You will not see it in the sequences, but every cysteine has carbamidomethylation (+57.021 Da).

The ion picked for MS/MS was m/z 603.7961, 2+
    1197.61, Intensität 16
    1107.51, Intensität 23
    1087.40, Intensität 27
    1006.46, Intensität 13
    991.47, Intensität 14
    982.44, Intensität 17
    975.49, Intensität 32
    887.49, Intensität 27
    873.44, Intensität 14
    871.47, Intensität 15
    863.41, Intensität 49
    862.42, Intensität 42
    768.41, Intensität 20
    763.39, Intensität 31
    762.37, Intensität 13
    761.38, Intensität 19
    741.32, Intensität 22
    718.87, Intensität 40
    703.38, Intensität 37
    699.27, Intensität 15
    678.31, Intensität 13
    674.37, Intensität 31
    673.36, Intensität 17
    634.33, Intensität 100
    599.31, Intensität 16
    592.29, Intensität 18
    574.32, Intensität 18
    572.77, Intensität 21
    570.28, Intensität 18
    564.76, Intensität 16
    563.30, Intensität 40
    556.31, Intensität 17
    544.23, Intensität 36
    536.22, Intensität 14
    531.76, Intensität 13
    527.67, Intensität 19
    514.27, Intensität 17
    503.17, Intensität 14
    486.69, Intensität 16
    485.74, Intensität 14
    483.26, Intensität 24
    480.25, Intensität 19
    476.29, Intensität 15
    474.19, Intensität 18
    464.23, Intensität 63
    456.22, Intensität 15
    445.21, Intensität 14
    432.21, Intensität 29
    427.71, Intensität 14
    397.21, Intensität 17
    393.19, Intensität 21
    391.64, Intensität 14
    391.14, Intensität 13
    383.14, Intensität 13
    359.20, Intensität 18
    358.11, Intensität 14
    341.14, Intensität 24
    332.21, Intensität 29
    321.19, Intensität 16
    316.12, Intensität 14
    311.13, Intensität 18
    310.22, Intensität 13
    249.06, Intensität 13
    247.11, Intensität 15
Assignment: VTDEQAVAMSR (99%)
Chemical formula: C48H83N15O19S
Monoisotopic mass: 1205.5710 Da
Share of listed intensity explained: 19%
Bond coverage: 6 of 10
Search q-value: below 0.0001
From protein: Cysteine synthase 2 (cys12, P87131)
Matched peaks: 393.19 y3, 464.23 y4, 563.30 y5, 634.33 y6, 873.44 y8-H2O, 1006.46 y9, 1107.51 y10

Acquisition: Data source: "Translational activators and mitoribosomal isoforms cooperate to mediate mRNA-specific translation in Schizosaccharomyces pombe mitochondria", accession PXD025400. In terms of species, the sample is from Schizosaccharomyces pombe 927. Sample details: material: mitochondria; extract: anti-cMyc immunoprecipitate. Proteolytic enzyme: trypsin. Measurements were performed with timsTOF Pro as the instrument.